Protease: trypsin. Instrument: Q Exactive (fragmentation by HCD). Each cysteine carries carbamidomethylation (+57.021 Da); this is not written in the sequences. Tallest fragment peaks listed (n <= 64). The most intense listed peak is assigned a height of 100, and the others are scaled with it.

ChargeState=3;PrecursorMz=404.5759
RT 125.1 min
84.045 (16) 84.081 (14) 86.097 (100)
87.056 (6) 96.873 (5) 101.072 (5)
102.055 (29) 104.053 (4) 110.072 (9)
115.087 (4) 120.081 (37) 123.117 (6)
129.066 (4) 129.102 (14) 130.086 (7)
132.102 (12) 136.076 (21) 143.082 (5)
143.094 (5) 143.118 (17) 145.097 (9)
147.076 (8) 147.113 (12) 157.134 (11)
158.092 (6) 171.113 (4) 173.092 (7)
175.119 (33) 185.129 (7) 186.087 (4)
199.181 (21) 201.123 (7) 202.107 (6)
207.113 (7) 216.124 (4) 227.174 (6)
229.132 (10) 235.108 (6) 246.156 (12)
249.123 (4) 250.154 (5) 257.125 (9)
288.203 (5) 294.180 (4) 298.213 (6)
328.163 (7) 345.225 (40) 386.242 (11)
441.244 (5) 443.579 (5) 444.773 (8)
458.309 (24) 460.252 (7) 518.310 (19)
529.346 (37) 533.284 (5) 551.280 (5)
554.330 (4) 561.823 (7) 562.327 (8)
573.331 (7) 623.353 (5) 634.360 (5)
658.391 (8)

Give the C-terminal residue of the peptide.
It is arginine (R).

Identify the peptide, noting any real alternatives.
IIAANAEAIVAR (firm, 99%)

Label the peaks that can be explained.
{"86.097": "immonium L/I", "345.225": "y3+", "529.346": "y5+", "175.119": "y1+", "102.055": "immonium E", "458.309": "y4+", "199.181": "a2+", "143.118": "internal-VA-CO", "84.045": "immonium E-H2O", "246.156": "y2+", "157.134": "internal-IA-CO", "229.132": "y2-NH3+", "257.125": "internal-AAN", "658.391": "y6+", "185.129": "internal-IA", "328.163": "internal-AANA", "227.174": "b2+", "158.092": "y1-NH3+", "298.213": "b3+", "87.056": "immonium N", "143.082": "internal-AA", "171.113": "internal-VA", "186.087": "internal-AN", "115.087": "internal-AA-CO", "554.330": "b6+"}

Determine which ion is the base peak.
m/z 86.097 is identified as immonium L/I, representing the immonium ion of leucine or isoleucine.

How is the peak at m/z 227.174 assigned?
m/z 227.174 is labelled b2+, which refers to the first 2 residues (II), charge 1+.